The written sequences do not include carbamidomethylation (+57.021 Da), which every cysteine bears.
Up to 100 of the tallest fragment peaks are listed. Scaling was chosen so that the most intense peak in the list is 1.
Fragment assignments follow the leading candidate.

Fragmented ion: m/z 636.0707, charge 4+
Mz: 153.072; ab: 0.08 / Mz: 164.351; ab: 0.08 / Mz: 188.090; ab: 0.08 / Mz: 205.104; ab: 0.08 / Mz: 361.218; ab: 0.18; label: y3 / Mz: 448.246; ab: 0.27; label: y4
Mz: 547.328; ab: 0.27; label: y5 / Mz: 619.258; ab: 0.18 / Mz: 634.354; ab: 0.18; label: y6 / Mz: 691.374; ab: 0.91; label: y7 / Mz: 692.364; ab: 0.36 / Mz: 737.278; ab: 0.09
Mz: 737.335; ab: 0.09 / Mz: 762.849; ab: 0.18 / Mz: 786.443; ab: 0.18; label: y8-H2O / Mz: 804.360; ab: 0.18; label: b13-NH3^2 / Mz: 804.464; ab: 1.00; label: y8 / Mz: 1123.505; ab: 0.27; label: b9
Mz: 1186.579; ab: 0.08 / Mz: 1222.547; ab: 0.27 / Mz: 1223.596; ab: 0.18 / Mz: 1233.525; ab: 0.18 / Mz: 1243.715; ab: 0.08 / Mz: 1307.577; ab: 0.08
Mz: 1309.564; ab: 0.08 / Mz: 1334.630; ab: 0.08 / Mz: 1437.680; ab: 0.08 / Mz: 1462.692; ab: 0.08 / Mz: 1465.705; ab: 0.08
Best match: SWTDEKNYVVWDTILGSVSSVR - 90%
PTMs: none | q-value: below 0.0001 | Order not shown by the fragments: S1-V9, V10-I14, S20-R22

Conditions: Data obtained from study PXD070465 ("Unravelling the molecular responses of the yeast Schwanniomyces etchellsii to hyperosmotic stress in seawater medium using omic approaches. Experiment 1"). Recorded for this sample: organism: Schwanniomyces etchellsii; strain: CECT 11406; material: yeast cells. Digestion was done with trypsin. Acquisition was done on TripleTOF 6600+.